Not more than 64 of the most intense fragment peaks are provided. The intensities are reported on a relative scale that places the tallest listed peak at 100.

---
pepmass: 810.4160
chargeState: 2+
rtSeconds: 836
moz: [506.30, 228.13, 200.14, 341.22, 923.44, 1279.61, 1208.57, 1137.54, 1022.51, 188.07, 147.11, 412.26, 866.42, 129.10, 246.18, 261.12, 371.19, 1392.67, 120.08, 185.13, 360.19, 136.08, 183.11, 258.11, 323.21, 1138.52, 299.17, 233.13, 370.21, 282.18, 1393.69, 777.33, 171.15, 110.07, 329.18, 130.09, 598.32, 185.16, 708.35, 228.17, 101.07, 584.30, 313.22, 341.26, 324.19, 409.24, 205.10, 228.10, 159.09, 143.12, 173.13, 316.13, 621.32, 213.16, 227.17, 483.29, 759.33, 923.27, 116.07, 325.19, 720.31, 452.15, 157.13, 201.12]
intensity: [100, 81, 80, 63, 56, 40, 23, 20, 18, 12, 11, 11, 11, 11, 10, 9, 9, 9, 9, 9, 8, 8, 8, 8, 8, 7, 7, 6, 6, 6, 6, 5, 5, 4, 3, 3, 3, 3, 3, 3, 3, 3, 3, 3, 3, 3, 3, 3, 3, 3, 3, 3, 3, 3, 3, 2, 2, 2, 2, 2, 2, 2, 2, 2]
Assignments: 129.10 = y1-H2O, 130.09 = y1-NH3, 136.08 = imm. Y, 147.11 = y1, 157.13 = int IA-CO, 185.13 = int IA, 200.14 = a2, 227.17 = int LI, 228.13 = b2, 228.17 = y2-H2O, 233.13 = int PY-CO, 246.18 = y2, 258.11 = int AAD, 261.12 = int PY, 313.22 = a3, 323.21 = b3-H2O, 324.19 = b3-NH3, 341.22 = b3, 360.19 = int PYV, 371.19 = int IAAD, 409.24 = y3, 412.26 = b4, 483.29 = b5, 506.30 = y4, 598.32 = b6, 621.32 = y5, 708.35 = y6, 866.42 = y8, 923.44 = y9, 1022.51 = y10, 1137.54 = y11, 1208.57 = y12, 1279.61 = y13
Candidate peptides:
1. NLIAADVGGTSDPYVK [firm]
Elemental formula: C71H114N18O25
Calculated mass: 1618.8203 Da
Precursor mass error: -1.7 ppm
Matched intensity: 83%
Cleavages seen: 13 of 15
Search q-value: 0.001
Protein: C2 domain-containing protein (DDB_G0274273, Q86J14)
Species: Dictyostelium discoideum
Observed mass: 1618.817 Da
Order not shown by the fragments: N1-L2, G9-T10

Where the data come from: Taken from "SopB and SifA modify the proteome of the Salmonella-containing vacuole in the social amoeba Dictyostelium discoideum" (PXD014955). Species listed for the study: Dictyostelium discoideum and Salmonella enterica subsp. enterica serovar Typhimurium str. 14028S. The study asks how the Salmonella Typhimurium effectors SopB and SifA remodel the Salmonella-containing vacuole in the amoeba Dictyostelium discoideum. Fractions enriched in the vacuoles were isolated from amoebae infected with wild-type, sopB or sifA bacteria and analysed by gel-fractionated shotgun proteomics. Recorded for this sample: fraction: gel slice 7. Proteolysis: trypsin. Which instrument and fragmentation? Q Exactive and HCD.